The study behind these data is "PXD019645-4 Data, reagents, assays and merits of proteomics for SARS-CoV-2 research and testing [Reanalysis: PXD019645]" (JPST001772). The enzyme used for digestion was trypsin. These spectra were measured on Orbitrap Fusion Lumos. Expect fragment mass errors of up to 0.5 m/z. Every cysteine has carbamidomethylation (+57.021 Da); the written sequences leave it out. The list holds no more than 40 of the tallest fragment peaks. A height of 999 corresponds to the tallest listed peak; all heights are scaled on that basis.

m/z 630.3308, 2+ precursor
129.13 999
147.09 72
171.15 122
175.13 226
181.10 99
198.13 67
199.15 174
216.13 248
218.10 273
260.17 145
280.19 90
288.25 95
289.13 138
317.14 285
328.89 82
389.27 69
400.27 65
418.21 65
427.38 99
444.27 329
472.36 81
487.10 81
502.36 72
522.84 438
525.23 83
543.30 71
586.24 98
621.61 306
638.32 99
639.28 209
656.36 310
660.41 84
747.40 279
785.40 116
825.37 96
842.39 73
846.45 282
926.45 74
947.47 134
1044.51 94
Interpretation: CGVTSVPDIRR
P(correct): 99%
Modified residues: only the fixed ones
Calculated mass: 1258.6452 Da
Explained intensity: 44%
Bonds covered: 6 of 10
Order not fixed by the main ion series: C1-G2, S5-V6, P7-D8, I9-R10
Fragment ions: y1 = 175.13, b2 = 218.10, a3 = 289.13, b3 = 317.14, y5(2+) = 328.89, b4-18 = 400.27, b4 = 418.21, y3-17 = 427.38, y3 = 444.27, y8(2+) = 472.36, b10(2+) = 543.30, b6-18 = 586.24, p-18(2+) = 621.61, y5-18 = 638.32, y5-17 = 639.28, y5 = 656.36, y7-17 = 825.37, y7 = 842.39, y8-17 = 926.45